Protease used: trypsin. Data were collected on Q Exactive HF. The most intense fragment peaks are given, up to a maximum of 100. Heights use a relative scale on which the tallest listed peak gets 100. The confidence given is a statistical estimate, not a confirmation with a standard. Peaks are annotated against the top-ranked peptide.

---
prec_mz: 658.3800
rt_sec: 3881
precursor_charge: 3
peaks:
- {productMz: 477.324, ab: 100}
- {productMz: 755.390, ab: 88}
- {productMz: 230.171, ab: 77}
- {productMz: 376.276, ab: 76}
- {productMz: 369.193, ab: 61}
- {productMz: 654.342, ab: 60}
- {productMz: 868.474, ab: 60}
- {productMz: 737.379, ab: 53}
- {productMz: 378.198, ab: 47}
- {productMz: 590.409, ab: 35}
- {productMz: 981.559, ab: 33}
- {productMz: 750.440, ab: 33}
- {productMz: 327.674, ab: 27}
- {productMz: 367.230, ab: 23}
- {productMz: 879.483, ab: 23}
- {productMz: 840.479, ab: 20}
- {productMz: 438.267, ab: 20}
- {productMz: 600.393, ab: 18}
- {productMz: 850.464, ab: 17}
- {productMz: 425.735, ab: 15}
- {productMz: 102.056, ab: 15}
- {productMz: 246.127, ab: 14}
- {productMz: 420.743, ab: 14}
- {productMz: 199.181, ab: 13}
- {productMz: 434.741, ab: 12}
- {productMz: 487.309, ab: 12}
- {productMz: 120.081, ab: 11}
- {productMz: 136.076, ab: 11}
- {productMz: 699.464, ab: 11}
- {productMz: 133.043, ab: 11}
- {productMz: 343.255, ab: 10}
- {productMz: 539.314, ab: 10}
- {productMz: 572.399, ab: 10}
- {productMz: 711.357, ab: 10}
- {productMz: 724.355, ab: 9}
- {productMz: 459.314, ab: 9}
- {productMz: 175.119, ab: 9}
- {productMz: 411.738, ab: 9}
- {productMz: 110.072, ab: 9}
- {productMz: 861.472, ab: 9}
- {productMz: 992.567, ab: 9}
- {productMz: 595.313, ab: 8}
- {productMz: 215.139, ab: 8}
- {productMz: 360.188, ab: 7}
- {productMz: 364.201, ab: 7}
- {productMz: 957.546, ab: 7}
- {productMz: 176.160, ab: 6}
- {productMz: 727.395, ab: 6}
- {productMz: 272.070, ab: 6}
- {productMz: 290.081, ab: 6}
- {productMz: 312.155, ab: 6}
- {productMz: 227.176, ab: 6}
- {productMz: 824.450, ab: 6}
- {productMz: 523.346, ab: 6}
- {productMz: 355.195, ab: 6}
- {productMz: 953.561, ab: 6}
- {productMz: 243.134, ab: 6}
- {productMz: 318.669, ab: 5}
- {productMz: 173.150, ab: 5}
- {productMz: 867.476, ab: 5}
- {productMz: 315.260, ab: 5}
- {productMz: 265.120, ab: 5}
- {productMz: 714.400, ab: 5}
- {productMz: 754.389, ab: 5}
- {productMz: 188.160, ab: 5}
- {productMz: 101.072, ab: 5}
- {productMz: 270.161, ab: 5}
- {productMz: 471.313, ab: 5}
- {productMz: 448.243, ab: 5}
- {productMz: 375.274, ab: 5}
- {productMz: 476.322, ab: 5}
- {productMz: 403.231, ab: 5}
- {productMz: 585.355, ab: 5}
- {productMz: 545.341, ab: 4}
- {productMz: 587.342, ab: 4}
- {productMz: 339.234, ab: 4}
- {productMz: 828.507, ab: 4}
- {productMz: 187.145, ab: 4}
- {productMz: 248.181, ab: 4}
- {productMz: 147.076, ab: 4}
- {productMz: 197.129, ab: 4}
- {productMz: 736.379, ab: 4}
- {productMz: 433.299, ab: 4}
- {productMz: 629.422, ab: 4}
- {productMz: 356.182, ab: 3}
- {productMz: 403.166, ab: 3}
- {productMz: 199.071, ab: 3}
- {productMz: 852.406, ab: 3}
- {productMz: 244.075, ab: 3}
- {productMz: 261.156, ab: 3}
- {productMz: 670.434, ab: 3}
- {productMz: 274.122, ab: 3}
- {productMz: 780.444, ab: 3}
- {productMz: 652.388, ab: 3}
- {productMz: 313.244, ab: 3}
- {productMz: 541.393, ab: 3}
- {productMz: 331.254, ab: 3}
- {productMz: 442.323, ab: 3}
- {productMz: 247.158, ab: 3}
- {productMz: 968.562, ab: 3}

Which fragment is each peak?
imm. E 102.06, imm. H 110.07, imm. C(cam) 133.04, int(TI-CO) 187.15, int(TI-H2O) 197.13, int(IL-CO) 199.18, int(TI) 215.14, int(IL) 227.18, cleaved tag 230.17, int(IE) 243.13, int(C(+57.02)L-CO) 246.13, b3-H2O 2+ 261.16, b3 2+ 270.16, int(EC(+57.02)-H2O) 272.07, int(C(+57.02)L) 274.12, int(EC(+57.02)) 290.08, b4-H2O 2+ 318.67, b4 2+ 327.67, a1 339.23, b1 367.23, b5-H2O 2+ 369.19, y1 376.28, b5 2+ 378.20, int(IEC(+57.02)) 403.17, b6-H2O 2+ 425.74, b6 2+ 434.74, b2 438.27, y2-H2O 459.31, y2 477.32, b3 539.31, y3-H2O 572.40, y3 590.41, b4 654.34, a5 727.40, b5-H2O 737.38, y4 750.44, b5 755.39, a6 840.48, b6-H2O 850.46, y5-H2O 861.47, b6 868.47, y5 879.48, a7 953.56, b7 981.56, y6 992.57

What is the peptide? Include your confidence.
(+229.16)-HATDTILIEC(+57.02)LTK(+229.16)
Est. probability: 0.99

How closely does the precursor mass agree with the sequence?
The expected m/z is 658.3762, making the error +5.7 ppm.

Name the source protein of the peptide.
Ankyrin-2 (Ank2, Q8C8R3), residues 3580 to 3592.

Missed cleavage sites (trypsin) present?
Zero missed sites.